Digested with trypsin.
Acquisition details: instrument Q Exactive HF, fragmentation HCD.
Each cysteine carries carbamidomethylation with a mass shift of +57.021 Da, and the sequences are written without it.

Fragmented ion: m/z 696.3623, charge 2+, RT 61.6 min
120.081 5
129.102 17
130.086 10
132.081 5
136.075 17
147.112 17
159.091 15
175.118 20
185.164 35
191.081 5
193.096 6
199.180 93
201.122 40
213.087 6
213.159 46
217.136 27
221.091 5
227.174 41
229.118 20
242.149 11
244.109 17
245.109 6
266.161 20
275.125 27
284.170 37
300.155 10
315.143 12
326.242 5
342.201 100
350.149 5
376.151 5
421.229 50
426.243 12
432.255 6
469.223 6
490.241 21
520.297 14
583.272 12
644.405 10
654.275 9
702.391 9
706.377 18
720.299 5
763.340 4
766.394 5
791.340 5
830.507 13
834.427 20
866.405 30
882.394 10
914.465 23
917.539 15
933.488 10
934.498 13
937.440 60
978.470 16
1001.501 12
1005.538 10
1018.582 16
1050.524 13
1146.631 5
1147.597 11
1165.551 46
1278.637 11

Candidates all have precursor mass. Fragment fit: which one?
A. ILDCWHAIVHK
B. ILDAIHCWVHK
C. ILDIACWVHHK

C fits best. Count of matched b and y ions: 8 for A, 10 for B and 14 for C.

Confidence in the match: 99%
Interpreted peaks: 342.201 = b3, 199.180 = a2, 937.440 = y7, 421.229 = y3, 1165.551 = y9, 227.174 = b2, 201.122 = int(LD-CO), 284.170 = y2, 866.405 = y6, 275.125 = int(HH), 229.118 = int(LD), 266.161 = y2-H2O, 706.377 = y5, 147.112 = y1, 129.102 = y1-H2O, 159.091 = imm. W, 520.297 = y4, 1050.524 = y8, 583.272 = y9++, 1278.637 = y10, 300.155 = int(DIA), 130.086 = y1-NH3, 469.223 = y7++
Probably mixed in: MLQTSSVLVSGLR [z=2] - 175.118 = y1, 432.255 = y4, 644.405 = y6, 830.507 = y8, 917.539 = y9, 1018.582 = y10